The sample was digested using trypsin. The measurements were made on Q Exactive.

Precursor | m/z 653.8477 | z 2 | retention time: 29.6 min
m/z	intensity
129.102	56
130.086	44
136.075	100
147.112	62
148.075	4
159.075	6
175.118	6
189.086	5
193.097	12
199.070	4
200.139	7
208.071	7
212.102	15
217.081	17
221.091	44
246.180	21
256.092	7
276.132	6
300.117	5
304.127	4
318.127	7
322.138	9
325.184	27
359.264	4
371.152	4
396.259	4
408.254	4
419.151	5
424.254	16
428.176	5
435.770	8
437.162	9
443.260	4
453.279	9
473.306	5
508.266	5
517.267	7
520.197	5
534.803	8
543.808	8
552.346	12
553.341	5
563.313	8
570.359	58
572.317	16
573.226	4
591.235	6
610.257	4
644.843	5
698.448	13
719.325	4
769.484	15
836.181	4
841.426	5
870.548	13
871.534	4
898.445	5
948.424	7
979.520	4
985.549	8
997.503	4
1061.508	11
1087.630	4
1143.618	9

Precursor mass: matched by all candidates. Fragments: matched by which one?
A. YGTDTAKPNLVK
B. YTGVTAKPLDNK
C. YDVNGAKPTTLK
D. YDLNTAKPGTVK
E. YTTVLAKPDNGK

YGTDTAKPNLVK, option A.

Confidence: high, 99%
Fragment matches:
  147.112 y1+
  246.180 y2+
  359.264 y3+
  473.306 y4+
  570.359 y5+
  698.448 y6+
  769.484 y7+
  870.548 y8+
  435.770 y8++
  985.549 y9+
  543.808 y10++
  1143.618 y11+
  572.317 y11++
  221.091 b2+
  322.138 b3+
  437.162 b4+
  948.424 b9+
  1061.508 b10+
  129.102 y1-H2O+
  130.086 y1-NH3+
  553.341 y5-NH3+
  534.803 y10-H2O++
  563.313 y11-H2O++
  304.127 b3-H2O+
  419.151 b4-H2O+
  520.197 b5-H2O+
  591.235 b6-H2O+
  719.325 b7-H2O+
  193.097 a2+
  644.843 prec-H2O++
  159.075 internal GT
  189.086 internal TD-CO
  199.070 internal TD-H2O
  200.139 internal AK
  212.102 internal PN
  217.081 internal TD
  300.117 internal TDT-H2O
  318.127 internal TDT
  325.184 internal PNL
  424.254 internal PNLV
  453.279 internal KPNL
  136.075 imm. Y